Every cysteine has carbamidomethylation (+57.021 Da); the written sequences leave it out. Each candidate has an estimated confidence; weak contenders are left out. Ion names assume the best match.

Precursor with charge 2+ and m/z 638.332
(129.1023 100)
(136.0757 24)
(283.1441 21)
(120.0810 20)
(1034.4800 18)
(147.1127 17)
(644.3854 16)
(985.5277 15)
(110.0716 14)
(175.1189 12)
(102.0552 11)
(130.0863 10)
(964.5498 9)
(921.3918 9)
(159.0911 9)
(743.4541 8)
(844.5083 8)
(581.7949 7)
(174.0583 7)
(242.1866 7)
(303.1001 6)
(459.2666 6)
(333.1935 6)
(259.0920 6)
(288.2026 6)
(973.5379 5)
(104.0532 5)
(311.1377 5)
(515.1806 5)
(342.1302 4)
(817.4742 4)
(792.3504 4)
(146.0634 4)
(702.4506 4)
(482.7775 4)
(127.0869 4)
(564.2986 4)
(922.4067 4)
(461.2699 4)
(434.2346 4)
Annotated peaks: 147.1127 y1, 333.1935 y2, 434.2346 y3, 792.3504 y6, 921.3918 y7, 1034.4800 y8, 581.7949 y9^2+, 242.1866 b2, 129.1023 y1-H2O, 130.0863 y1-NH3, 102.0552 immonium E, 159.0911 immonium W
Candidate: LKLENDETWK
Confidence: 0.99
Other contenders: none
Protein match: SLIT-ROBO Rho GTPase activating protein (DPMN_005058, A0A9D4MPM5); Organism: Dreissena polymorpha; Precursor neutral mass: 1274.649 Da; Stretches of unproven order: N5-E7

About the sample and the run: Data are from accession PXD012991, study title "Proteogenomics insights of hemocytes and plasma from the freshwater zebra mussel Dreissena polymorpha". Sample organism: Dreissena polymorpha. Protein digestion was performed with trypsin. Data acquired on Q Exactive.